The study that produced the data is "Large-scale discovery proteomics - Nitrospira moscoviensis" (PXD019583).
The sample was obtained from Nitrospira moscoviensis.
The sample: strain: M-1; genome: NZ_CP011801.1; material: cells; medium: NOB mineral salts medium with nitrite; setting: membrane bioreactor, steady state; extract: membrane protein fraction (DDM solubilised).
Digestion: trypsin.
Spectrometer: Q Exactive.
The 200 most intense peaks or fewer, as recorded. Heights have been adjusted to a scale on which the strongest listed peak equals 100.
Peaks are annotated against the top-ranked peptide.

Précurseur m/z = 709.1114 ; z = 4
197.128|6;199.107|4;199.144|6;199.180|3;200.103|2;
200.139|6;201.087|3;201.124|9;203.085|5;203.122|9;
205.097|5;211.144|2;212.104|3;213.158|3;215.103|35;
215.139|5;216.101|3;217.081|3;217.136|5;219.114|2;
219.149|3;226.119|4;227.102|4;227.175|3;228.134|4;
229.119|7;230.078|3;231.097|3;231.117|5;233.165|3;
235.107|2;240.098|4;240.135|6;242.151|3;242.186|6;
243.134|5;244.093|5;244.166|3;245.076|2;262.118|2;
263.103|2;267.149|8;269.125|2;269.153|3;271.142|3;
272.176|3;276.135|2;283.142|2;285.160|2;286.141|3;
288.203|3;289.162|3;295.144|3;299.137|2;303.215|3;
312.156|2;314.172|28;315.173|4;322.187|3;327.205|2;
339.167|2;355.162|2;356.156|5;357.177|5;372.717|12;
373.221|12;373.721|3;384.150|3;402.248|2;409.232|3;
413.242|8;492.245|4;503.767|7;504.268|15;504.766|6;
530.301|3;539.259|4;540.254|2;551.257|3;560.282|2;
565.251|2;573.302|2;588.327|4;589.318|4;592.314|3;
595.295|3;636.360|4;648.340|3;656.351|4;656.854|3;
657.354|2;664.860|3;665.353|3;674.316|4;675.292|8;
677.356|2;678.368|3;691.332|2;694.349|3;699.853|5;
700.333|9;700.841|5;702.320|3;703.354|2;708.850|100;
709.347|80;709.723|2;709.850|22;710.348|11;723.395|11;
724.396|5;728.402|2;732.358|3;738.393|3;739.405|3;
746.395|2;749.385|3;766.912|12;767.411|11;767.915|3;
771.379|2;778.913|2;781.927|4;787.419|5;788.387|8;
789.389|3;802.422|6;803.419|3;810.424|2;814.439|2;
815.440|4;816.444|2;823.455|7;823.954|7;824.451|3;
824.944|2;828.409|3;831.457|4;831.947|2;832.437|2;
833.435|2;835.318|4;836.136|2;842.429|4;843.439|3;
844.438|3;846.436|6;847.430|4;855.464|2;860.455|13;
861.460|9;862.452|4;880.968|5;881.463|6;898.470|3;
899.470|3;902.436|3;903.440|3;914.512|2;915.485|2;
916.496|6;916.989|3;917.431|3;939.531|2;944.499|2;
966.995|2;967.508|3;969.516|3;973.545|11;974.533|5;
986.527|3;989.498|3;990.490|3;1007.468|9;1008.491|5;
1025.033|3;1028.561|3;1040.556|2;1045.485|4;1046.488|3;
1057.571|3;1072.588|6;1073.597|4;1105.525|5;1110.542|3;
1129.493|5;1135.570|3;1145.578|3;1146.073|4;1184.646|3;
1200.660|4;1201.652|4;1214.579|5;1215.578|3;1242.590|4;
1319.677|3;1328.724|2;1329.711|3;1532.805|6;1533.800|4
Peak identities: y2 = 303.22, y4 = 636.36, y5 = 723.40, y6 = 860.46, y7 = 973.55, y8 = 1072.59, y9 = 1200.66, y10 = 1328.72, y10^2 = 664.86, y11^2 = 738.39, y12 = 1532.81, y12^2 = 766.91, y13^2 = 823.46, y14^2 = 880.97, y15^2 = 916.50, y16^2 = 967.00, y21^2 = 1145.58, b2 = 215.10, b3 = 314.17, b4 = 413.24, y3-NH3^2 = 217.14, y6-H2O = 842.43, y9-NH3^2 = 592.31, y10-NH3^2 = 656.35, y13-H2O^2 = 814.44, y17-H2O^2 = 986.53, internal GDG = 230.08, internal AGD = 244.09, internal DIG = 286.14, internal ADIG = 357.18, b3 13C = 315.17, y10-NH3^2 13C = 656.85, y10-NH3^2 13C2 = 657.35, y5 13C = 724.40, y12^2 13C = 767.41, y12^2 13C2 = 767.92, y13^2 13C = 823.95, y13^2 13C2 = 824.45, y6-H2O 13C = 843.44, y6-H2O 13C2 = 844.44, y6 13C = 861.46, y14^2 13C = 881.46, y8 13C = 1073.60, y21^2 13C = 1146.07, y12 13C = 1533.80
Likeliest peptide: DVVVMAGDGGTADIGFQQVLHSWFRK
Estimated probability: 0.99
Runners-up: none close
Mods: none
Molecular formula: C127H193N35O37S
Monoisotopic mass: 2832.4017 Da
Mass error: +5.2 ppm
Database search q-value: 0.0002
Protein match: 2-oxoacid:ferredoxin oxidoreductase, beta subunit (forB, A0A0K2G8D4)
Position in protein: 122-147
Measured neutral mass: 2832.416 Da